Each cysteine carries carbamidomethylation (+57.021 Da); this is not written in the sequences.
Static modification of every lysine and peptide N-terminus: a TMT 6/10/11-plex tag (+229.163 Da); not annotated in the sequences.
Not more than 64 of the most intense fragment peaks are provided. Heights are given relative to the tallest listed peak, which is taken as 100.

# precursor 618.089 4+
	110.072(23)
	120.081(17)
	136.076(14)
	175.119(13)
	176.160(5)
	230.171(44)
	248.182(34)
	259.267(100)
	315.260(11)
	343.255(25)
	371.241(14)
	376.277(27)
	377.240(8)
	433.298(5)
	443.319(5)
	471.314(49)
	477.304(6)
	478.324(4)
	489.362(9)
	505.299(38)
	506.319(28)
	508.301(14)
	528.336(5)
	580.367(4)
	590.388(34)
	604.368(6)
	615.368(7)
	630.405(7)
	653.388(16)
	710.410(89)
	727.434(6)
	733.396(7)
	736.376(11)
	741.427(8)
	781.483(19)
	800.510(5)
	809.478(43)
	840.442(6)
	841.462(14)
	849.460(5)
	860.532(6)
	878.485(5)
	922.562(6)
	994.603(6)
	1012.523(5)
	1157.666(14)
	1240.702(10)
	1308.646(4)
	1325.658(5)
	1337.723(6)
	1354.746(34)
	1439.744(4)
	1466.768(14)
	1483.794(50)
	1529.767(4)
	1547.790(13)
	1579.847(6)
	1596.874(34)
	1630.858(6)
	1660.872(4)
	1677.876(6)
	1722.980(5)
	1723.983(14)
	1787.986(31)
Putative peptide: LYFGVIENM[Oxidation]YKEHPVR
Confidence in the match: very strong, 99%
Competing matches: none
Chemical formula: C109[13C]8H179N25[15N]2O29S
Calculated mass: 2468.3292 Da
Share of listed intensity explained: 51%
Bonds covered: 11 of 15
Protein: Uncharacterized zinc protease YmfH (ymfH, O31766)
Organism: Bacillus subtilis
Order taken from the database: E7-M9, K11-E12, P14-V15
Labelled peaks: immonium H at 110.072; immonium F at 120.081; immonium Y at 136.076; y1 at 175.119; intact tag at 230.171; a1 at 315.260; b1 at 343.255; y3 at 371.241; a2 at 478.324; b2 at 506.319; y4 at 508.301; b3 at 653.388; b4 at 710.410; a5 at 781.483; b5 at 809.478; b6 at 922.562; y6 at 994.603; y7 at 1157.666; y8-CH4SO at 1240.702; y9-CH4SO at 1354.746; y10-CH4SO at 1483.794; y10-H2O at 1529.767; y10 at 1547.790; y11-CH4SO at 1596.874; y11 at 1660.872

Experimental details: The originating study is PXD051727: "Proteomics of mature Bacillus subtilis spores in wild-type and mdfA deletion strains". The specimen is from Bacillus subtilis PY79. Sample details: strain: PY79; material: mature spores; extract: high pH reversed-phase peptide fraction; fraction: 6. The digest was prepared with trypsin. Tandem mass spectra were obtained on Orbitrap Fusion.